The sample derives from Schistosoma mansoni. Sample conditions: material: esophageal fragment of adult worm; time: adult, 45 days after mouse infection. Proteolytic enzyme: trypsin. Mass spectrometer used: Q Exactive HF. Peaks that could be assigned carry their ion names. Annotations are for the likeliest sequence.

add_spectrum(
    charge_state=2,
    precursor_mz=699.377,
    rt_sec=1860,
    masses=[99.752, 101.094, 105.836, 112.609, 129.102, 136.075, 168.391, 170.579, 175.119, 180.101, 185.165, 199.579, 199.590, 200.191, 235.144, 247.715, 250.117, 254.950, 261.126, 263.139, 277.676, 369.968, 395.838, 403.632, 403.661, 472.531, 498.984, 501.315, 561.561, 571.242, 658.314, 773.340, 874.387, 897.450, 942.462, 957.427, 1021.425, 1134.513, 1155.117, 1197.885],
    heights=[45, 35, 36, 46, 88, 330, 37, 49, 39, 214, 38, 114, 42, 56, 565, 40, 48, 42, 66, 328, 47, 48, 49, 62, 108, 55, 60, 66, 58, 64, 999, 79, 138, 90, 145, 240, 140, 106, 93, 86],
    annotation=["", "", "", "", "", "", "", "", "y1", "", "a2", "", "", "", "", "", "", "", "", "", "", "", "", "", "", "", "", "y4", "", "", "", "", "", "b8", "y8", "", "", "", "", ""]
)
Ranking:
1) VLSRPDNDVNIR	90%
Matched intensity: 8%
Bond coverage: 3 of 11
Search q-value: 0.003
Source protein: Ubiquitin associated protein 2 (A0A5K4F6F3)
Protein's organism: Schistosoma mansoni